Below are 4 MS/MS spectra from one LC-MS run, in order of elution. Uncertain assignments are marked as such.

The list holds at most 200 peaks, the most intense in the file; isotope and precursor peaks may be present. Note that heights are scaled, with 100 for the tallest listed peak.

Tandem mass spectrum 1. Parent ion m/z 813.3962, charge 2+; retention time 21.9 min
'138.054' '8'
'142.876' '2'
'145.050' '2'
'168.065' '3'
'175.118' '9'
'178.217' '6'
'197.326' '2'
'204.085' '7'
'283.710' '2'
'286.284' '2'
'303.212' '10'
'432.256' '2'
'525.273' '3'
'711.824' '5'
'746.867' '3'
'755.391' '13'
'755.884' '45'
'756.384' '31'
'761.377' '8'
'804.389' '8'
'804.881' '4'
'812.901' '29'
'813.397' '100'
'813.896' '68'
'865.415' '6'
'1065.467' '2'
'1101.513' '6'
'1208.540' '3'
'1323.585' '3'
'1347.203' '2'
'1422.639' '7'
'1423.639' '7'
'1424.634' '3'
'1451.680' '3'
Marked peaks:
  175.12 y1+
  303.21 y2+
  432.26 y3+
  761.38 y6+
  1101.51 y9+
  755.88 y13++
  525.27 b5+
  865.42 b8+
  1323.59 b12+
  1451.68 b13+
  746.87 y13-H2O++
  804.39 parent-H2O++
  804.88 parent-NH3++
  813.40 parent++
  756.38 y13++ M+1
  813.90 parent++ M+1
Best match: DGPVRPQN(+0.98)AEEEKR
Confidence in the match: probable
Next best: nothing close
Molecular formula: C66H108N22O26 | Theoretical neutral mass: 1624.7805 Da | Error: -1.6 ppm | Neutral mass: 1624.778 Da

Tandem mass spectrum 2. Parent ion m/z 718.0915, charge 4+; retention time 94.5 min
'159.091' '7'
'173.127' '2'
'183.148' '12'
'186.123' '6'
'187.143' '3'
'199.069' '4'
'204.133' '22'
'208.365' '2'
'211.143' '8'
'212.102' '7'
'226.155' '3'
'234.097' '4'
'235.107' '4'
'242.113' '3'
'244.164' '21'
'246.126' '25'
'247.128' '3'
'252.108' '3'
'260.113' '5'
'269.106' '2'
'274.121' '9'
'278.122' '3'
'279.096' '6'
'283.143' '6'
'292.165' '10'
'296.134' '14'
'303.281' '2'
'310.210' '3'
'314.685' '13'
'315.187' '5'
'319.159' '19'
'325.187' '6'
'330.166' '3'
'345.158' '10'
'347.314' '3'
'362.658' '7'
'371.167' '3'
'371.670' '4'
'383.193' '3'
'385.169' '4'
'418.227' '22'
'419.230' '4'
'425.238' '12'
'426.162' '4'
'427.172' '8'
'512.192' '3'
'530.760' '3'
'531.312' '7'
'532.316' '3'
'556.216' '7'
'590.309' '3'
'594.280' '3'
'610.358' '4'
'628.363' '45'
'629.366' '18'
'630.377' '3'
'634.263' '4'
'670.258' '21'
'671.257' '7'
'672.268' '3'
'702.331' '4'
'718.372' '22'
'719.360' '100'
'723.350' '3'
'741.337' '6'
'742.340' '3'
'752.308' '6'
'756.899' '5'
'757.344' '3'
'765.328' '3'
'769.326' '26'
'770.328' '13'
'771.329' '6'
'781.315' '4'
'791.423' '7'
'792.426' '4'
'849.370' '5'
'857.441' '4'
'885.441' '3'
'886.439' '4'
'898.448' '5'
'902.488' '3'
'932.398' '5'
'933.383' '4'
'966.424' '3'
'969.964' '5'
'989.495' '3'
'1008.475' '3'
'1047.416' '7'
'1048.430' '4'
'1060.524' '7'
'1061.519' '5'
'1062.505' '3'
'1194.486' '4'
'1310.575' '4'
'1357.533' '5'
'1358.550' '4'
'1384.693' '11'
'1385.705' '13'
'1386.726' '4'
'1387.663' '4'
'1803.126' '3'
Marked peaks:
  204.13 y2+
  319.16 y3+
  418.23 y4+
  531.31 y5+
  628.36 y6+
  314.69 y6++
  791.42 y7+
  989.50 y9+
  1060.52 y10+
  530.76 y10++
  1384.69 y13+
  756.90 y14++
  296.13 b3+
  427.17 b4+
  556.22 b5+
  670.26 b6+
  769.33 b7+
  385.17 b7++
  932.40 b8+
  1047.42 b9+
  1194.49 b10+
  1357.53 b11+
  186.12 y2-H2O+
  610.36 y6-H2O+
  278.12 b3-H2O+
  752.31 b7-NH3+
  183.15 internal PI-CO
  199.07 internal S(-18.01)E
  211.14 internal PI
  212.10 internal PN
  226.16 internal KP
  269.11 internal HM
  279.10 internal YD
  292.17 internal YK
  310.21 internal PIV
  325.19 internal PNL
  383.19 internal LAS(-18.01)E
  425.24 internal PIVD
  426.16 internal YDF
  512.19 internal HMEN
  315.19 y6++ M+1
  419.23 y4+ M+1
  532.32 y5+ M+1
  629.37 y6+ M+1
  671.26 b6+ M+1
  770.33 b7+ M+1
  771.33 b7+ M+2
  792.43 y7+ M+1
  1061.52 y10+ M+1
  1385.71 y13+ M+1
Best match: GTHMENVYDFYKPNLAS(-18.01)EYPIVDGK
Confidence in the match: uncertain
Next best: GTHMENVYDFYKPNLASE(-18.01)YPIVDGK - outside chance
Neutral mass: 2868.337 Da

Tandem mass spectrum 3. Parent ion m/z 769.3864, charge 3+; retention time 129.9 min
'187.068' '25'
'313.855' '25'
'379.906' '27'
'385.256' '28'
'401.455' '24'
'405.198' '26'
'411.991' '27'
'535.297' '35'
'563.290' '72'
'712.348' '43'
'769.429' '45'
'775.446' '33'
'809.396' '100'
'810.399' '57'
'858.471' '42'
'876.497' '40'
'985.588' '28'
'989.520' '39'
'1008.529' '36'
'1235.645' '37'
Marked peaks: no ion series assigned
Best match: no peptide assigned
Neutral mass: 2305.137 Da

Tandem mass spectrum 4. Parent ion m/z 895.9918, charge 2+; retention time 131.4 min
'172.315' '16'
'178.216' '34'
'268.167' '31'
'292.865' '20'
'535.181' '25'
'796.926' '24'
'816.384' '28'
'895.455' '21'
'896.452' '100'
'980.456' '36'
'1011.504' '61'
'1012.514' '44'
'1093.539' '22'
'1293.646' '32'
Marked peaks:
  980.46 y8+
  1093.54 y9+
  1293.65 y11+
  796.93 y14++
  268.17 b3-H2O+
Best match: VVSVLTVLHQDWLN(-17.03)GK
Confidence in the match: outside chance
Next best: VVSVLTVLHQ(-17.03)DWLNGK - outside chance
Neutral mass: 1789.969 Da

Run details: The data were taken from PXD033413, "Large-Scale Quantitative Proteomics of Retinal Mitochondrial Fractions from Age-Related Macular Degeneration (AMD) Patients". The sample is from Homo sapiens. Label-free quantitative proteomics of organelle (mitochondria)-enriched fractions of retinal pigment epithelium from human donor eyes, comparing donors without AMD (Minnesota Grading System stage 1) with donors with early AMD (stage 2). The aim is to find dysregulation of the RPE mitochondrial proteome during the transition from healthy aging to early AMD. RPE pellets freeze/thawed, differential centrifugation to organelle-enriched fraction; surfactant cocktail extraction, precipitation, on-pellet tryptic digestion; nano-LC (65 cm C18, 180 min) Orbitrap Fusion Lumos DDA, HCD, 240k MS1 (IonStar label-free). Sample conditions: material: retinal pigment epithelium, organelle-enriched fraction; clinical group: no AMD (Minnesota Grading System stage 1). The proteins had been digested by trypsin. Recorded on Orbitrap Fusion Lumos.